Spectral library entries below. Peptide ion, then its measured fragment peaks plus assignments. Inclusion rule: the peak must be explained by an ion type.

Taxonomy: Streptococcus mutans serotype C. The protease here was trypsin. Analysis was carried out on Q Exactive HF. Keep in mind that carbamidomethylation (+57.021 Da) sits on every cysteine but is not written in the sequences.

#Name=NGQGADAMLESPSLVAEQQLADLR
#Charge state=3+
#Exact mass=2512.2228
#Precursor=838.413
Mass;Relative intensity;Annotation
175.119;20;y1
185.092;13;internal SP
185.165;34;internal LV-CO
201.124;6;internal SL
213.160;19;internal LV
244.093;6;internal GAD
280.165;10;internal PSL-H2O
288.203;100;y2
298.176;9;internal PSL
397.245;7;internal PSLV
403.228;22;y3
474.267;25;y4
587.352;24;y5
597.230;7;b7-NH3
614.253;6;b7
698.385;6;y6-NH3
715.409;26;y6
727.288;7;b8-H2O
728.264;11;b8-NH3
745.285;9;b8
841.356;8;b9-NH3
843.471;33;y7
858.373;8;b9
954.501;8;y8-H2O
955.484;7;y8-NH3
970.394;8;b10-NH3
972.514;44;y8
987.418;11;b10
1026.525;8;y9-NH3
1043.548;89;y9
1056.443;11;b11-H2O
1074.451;15;b11
1142.613;33;y10
1240.522;13;b13-H2O
1439.790;12;y13
ID confidence: 0.99

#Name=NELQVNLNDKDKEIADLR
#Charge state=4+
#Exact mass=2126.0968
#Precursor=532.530
Mass;Relative intensity;Annotation
158.091;3;y1-NH3
175.119;10;y1
200.140;13;internal QV-CO
214.120;5;internal VN
216.096;19;a2
226.083;12;b2-H2O
228.134;3;internal QV
242.150;12;internal LQ
244.093;18;b2
288.202;100;y2
357.175;4;b3
403.229;5;y3
474.271;23;y4
544.309;4;y9²⁺
587.349;18;y5
658.846;12;y11²⁺
716.390;16;y6
763.903;4;y13-NH3²⁺
772.403;15;y13²⁺
821.941;13;y14²⁺
844.490;4;y7
877.465;5;y15-NH3²⁺
959.510;10;y8
ID confidence: 0.99